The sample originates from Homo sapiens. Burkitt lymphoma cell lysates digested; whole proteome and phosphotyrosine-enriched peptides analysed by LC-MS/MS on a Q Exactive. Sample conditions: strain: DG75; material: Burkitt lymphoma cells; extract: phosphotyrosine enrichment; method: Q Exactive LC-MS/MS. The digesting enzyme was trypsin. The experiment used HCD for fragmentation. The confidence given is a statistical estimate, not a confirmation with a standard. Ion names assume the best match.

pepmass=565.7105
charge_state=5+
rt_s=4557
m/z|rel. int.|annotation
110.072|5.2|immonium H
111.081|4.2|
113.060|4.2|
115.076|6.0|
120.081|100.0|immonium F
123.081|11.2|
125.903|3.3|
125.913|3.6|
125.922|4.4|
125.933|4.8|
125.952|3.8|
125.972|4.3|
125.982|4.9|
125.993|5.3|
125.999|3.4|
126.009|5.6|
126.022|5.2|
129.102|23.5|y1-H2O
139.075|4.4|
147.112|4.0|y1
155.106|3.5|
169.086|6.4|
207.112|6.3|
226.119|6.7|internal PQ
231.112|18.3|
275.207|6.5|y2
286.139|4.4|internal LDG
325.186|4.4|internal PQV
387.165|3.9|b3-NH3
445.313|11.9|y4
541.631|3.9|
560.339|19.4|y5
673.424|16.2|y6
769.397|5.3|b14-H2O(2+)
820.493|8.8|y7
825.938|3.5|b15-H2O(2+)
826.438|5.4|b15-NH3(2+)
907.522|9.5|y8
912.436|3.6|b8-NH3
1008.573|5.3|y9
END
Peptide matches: {"QFQFGHALKPQVSSIFTSFLDGLKK picked at isotope +1": "90%"}
Matched intensity: 68%
Bonds covered: 8 of 24
Species: Homo sapiens